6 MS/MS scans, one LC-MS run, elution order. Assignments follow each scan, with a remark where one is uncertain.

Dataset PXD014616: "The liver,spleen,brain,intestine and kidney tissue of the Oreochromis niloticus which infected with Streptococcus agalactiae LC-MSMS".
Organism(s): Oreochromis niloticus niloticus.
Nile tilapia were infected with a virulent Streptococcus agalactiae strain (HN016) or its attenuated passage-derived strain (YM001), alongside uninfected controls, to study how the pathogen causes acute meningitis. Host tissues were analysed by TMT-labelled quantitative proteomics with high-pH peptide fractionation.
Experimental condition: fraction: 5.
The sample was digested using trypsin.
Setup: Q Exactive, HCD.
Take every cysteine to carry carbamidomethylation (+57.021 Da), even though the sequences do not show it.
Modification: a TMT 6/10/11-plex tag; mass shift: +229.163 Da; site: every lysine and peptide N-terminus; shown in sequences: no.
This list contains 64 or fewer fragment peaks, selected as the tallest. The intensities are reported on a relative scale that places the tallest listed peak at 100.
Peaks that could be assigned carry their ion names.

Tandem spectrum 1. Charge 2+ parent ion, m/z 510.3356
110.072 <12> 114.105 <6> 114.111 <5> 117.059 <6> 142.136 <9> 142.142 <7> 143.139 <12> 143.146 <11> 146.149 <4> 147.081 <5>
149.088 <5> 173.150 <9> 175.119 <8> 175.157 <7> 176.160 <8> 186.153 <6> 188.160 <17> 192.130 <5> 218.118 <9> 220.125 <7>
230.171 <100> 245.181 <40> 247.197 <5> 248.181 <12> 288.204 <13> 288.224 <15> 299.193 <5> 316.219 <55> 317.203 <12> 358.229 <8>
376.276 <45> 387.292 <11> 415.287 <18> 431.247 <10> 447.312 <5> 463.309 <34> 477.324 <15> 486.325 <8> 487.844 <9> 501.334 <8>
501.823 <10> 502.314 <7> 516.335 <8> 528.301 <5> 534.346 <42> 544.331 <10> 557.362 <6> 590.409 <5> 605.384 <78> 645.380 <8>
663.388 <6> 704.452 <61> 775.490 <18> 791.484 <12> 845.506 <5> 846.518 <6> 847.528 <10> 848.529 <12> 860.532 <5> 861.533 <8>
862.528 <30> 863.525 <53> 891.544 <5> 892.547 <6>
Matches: not identified
Neutral mass: 1018.657 Da

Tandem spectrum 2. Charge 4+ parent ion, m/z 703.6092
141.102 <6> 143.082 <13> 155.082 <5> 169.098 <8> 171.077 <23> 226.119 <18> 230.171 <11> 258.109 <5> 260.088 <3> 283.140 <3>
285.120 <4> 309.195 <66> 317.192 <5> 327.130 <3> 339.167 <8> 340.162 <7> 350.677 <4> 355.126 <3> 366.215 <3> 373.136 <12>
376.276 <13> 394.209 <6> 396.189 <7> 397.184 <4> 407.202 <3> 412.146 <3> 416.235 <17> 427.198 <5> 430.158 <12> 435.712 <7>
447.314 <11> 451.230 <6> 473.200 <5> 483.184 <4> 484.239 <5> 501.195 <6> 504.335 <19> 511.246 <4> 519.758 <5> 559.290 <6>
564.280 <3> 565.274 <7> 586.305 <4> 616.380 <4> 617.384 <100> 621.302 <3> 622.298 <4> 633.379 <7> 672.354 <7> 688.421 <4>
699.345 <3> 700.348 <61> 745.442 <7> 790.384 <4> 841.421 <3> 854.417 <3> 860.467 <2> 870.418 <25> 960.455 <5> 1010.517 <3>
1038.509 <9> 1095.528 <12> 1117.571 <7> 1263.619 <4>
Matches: no confident match
Neutral mass: 2810.408 Da

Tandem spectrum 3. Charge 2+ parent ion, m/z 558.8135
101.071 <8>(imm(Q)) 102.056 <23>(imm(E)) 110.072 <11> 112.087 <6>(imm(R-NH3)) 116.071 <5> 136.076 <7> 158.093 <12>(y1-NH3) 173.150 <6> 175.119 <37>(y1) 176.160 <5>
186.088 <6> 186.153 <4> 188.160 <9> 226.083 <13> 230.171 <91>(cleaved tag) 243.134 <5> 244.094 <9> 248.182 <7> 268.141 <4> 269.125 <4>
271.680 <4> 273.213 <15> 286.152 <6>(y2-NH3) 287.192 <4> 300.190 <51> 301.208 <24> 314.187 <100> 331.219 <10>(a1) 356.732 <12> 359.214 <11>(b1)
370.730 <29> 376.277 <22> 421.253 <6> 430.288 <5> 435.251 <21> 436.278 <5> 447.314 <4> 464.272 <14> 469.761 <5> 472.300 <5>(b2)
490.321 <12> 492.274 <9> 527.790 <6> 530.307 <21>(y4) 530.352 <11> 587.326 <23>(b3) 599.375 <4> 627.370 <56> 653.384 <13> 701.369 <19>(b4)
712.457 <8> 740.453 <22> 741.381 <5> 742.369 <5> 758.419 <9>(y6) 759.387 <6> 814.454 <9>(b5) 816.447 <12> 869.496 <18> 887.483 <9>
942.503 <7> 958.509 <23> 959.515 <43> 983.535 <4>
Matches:
1) EIDNLQR	85%
2) anything else	15%
Theoretical neutral mass: 1115.6138 Da; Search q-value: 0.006; Neutral mass: 1115.612 Da; Residues whose order the peaks leave open: none

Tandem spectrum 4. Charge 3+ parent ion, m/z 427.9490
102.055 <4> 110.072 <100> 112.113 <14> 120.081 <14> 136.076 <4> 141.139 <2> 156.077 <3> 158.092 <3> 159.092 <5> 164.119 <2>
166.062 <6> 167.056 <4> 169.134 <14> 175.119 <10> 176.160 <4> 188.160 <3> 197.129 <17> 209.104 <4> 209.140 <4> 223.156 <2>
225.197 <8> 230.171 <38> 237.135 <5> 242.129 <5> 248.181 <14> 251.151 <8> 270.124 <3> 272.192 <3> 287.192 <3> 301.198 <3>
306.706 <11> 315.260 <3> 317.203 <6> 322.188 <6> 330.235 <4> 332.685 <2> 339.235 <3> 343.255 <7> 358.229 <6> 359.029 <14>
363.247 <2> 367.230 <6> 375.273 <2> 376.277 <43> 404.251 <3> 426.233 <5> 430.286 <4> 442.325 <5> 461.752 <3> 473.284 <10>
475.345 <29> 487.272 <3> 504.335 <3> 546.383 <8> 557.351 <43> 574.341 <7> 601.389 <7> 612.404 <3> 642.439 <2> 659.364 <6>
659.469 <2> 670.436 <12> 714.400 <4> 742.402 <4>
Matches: not identified
Neutral mass: 1280.825 Da

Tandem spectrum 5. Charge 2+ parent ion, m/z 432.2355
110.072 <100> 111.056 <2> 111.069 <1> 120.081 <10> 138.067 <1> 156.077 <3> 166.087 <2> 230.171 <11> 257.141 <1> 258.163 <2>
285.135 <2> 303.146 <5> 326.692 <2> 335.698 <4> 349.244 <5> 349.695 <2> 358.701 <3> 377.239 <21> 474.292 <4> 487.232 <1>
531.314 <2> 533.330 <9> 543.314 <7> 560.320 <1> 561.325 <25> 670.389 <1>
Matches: unassigned
Neutral mass: 862.456 Da

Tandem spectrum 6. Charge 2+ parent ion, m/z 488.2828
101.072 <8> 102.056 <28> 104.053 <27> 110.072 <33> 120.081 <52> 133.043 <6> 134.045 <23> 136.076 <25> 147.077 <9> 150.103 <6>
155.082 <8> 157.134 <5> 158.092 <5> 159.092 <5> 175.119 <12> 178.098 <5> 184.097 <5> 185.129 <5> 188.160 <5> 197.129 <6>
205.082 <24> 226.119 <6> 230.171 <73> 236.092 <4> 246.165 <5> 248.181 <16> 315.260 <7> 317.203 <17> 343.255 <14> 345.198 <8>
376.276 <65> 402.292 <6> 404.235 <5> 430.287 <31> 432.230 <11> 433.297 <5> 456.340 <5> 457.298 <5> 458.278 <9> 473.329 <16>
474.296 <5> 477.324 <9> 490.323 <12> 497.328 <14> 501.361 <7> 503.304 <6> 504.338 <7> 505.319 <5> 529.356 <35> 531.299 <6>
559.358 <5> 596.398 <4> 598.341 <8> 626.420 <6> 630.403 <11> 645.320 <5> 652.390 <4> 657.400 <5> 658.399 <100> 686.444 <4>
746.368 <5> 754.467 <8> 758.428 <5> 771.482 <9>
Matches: not identified
Neutral mass: 974.551 Da